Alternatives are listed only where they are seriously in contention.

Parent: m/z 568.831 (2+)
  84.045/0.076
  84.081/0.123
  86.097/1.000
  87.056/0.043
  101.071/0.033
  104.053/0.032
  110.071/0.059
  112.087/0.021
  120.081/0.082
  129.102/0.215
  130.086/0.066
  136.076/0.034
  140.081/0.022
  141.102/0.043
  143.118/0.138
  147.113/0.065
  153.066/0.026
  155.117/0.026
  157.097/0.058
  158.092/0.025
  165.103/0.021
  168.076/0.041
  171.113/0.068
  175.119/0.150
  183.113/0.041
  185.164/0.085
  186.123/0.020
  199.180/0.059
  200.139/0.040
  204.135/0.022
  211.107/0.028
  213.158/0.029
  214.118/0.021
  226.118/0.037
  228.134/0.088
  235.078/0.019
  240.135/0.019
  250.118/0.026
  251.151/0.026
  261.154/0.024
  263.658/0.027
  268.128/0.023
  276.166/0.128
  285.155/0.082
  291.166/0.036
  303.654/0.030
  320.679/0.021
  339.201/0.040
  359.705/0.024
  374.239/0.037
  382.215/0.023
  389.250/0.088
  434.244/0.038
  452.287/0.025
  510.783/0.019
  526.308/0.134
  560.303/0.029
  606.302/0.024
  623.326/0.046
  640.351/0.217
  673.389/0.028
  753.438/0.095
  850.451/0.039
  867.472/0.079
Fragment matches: 175.119 y(1) +R | 276.166 y(2) +T | 389.250 y(3) +L | 526.308 y(4) +H | 640.351 y(5) +N | 320.679 y(5)++ | 753.438 y(6) +L | 867.472 y(7) +N | 434.244 y(7)++ | 157.097 b(2) +VG | 158.092 y(1)-NH3 | 623.326 y(5)-NH3 | 850.451 y(7)-NH3 | 510.783 y(9)-NH3++ | 129.102 a(2) | 143.118 int. GL-CO | 171.113 int. GL | 200.139 int. LN-CO | 228.134 int. LN | 251.151 int. HL | 285.155 int. GLN | 86.097 L/I immonium | 87.056 N immonium | 110.071 H immonium | 112.087 R-NH3 immonium
Proposed sequence: VGLNLNHLTR
Conf.: very high, 99%
Elemental formula: C49H85N17O14
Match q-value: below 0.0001
Source protein: Protein translocase subunit SecA (secA, A0A0B6AHV7)
Organism: Priestia megaterium
Observed mass: 1135.647 Da
Residues the ladder does not order: V1-G2

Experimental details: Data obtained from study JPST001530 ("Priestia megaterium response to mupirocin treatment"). Taxonomy: Priestia megaterium NBRC 15308 = ATCC 14581. Sample details: strain: NBRC 15308 (ATCC 14581). The proteins had been digested by trypsin. Data acquired on Q Exactive.